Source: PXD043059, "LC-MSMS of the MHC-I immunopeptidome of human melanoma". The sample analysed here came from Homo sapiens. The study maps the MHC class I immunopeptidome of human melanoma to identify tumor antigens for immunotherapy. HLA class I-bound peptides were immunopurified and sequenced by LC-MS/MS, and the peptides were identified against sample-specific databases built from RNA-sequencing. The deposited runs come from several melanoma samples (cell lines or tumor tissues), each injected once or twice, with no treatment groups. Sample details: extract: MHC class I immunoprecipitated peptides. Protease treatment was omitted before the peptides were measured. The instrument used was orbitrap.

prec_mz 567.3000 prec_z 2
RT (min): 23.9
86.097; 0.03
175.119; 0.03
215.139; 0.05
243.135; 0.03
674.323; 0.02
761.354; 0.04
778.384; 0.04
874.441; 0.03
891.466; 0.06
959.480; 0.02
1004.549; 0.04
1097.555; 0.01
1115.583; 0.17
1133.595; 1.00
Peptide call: EILSGSSRER - confident
Formula: C45H80N16O18
Calculated mass: 1132.5836 Da
Intensity explained: 87%
Protein match: Zinc finger C3H1 domain-containing protein (ZFC3H1, O60293)
Residues: 1034-1043
Measured neutral mass: 1132.585 Da
Order taken from the database: S4-E9
Matched peaks: imm. L/I (86.097) | y1 (175.119) | a2 (215.139) | b2 (243.135) | y7-NH3 (761.354) | y7 (778.384) | y8-NH3 (874.441) | y8 (891.466) | b9 (959.480) | y9 (1004.549) | prec (1133.595)